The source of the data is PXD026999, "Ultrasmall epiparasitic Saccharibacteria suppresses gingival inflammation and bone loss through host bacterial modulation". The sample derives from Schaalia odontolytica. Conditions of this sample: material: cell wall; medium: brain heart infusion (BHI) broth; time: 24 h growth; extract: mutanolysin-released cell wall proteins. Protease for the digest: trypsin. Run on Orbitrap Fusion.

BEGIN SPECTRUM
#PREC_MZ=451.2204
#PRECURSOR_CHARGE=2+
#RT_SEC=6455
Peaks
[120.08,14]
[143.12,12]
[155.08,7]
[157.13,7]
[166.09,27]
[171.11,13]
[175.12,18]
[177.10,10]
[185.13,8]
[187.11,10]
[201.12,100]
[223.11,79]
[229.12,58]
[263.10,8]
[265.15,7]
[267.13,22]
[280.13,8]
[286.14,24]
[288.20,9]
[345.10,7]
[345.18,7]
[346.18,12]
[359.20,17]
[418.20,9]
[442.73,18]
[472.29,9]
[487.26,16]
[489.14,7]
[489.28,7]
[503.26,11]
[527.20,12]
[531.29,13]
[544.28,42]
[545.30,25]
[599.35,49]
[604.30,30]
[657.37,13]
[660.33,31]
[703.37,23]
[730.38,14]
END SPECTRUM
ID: EDLGGSAPR (confidence 80%) or none of these (confidence 20%)
Measured neutral mass: 900.426 Da
Labelled peaks:
544.28 → y6+
175.12 → y1+
487.26 → y5+
657.37 → y7+